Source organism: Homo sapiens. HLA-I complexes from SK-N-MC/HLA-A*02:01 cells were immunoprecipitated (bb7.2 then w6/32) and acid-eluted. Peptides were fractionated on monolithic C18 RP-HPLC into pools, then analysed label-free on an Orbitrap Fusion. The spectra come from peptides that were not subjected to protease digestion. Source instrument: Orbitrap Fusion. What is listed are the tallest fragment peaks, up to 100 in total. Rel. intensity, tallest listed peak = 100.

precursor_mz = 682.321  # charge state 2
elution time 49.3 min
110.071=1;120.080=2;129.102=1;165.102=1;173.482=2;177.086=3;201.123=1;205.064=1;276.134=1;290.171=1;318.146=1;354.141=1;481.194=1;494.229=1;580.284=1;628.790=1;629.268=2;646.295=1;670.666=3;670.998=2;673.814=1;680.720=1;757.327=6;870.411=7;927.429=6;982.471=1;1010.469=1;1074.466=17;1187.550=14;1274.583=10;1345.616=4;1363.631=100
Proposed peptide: FQTHDQIGM[+15.9949]ISA
Confidence: confident
Intensity explained: 89%
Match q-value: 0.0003
Protein: Regulator of nonsense transcripts 1 (UPF1, Q92900)
Position in protein: 971-982
Observed mass: 1362.627 Da
Order not shown by the fragments: F1-Q2, T3-D5
Fragment assignments: 177.086: y2, 290.171: y3, 494.229: y5, 276.134: b2, 629.268: b5, 757.327: b6, 870.411: b7, 927.429: b8, 1074.466: b9, 1187.550: b10, 1274.583: b11, 1010.469: b9-CH4SO, 628.790: b11-H2O^2, 1363.631: parent, 318.146: internal IGM[+15.9949], 354.141: internal THD, 110.071: immonium H, 120.080: immonium F